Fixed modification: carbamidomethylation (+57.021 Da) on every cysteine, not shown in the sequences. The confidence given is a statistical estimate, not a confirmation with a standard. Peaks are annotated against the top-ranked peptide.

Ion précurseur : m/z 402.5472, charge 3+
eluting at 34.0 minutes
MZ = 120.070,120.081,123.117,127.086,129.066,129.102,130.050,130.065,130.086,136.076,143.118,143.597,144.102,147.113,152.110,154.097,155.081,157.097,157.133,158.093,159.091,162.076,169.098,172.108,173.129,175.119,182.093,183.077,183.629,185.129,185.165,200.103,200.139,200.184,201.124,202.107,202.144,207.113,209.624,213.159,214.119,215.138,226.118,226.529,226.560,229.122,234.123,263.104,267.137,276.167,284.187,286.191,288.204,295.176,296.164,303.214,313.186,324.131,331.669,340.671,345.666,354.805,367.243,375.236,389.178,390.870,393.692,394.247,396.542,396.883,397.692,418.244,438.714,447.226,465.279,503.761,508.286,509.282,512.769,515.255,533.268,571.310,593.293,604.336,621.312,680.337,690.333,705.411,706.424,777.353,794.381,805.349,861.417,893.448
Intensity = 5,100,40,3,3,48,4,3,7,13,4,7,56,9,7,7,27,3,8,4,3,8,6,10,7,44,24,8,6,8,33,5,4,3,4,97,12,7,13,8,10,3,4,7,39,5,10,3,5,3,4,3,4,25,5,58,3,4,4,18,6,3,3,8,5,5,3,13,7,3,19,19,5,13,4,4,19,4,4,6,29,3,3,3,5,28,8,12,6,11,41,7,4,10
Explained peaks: 120.081 = imm(F); 143.597 = y2-NH3^2+; 152.110 = y2^2+; 157.133 = int AL-CO; 158.093 = y1-NH3; 172.108 = a2; 175.119 = y1; 182.093 = b2-H2O; 183.077 = b2-NH3; 185.129 = int AL; 185.165 = int LV-CO; 200.103 = b2; 209.624 = y3^2+; 213.159 = int LV; 214.119 = int VN; 263.104 = int FD; 267.137 = y4^2+; 286.191 = y2-NH3; 295.176 = b3-H2O; 296.164 = b3-NH3; 303.214 = y2; 313.186 = b3; 331.669 = y5-H2O^2+; 340.671 = y5^2+; 389.178 = y6-NH3^2+; 394.247 = b4-H2O; 396.542 = parent-H2O^3+; 397.692 = y6^2+; 418.244 = y3; 438.714 = y7-NH3^2+; 447.226 = y7^2+; 508.286 = b5-H2O; 515.255 = y4-H2O; 533.268 = y4; 680.337 = y5; 777.353 = y6-NH3; 794.381 = y6; 893.448 = y7
First choice: QALVNFDDKR
Chance of being right: 99%
Formula: C52H84N16O17; Error: -0.2 ppm; Backbone bonds with an ion: 8 of 9; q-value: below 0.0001; Source protein: UDP-N-acetylmuramoyl-tripeptide--D-alanyl-D-alanine ligase (Ferpe_0510, H9UAV5); Stretches of unproven order: Q1-A2

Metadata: The sample originates from Fervidobacterium pennivorans DSM 9078. Experimental condition: strain: DSM 9078; genome: CP003260. Cleaved with trypsin. Instrument for these spectra: Orbitrap Exploris 480.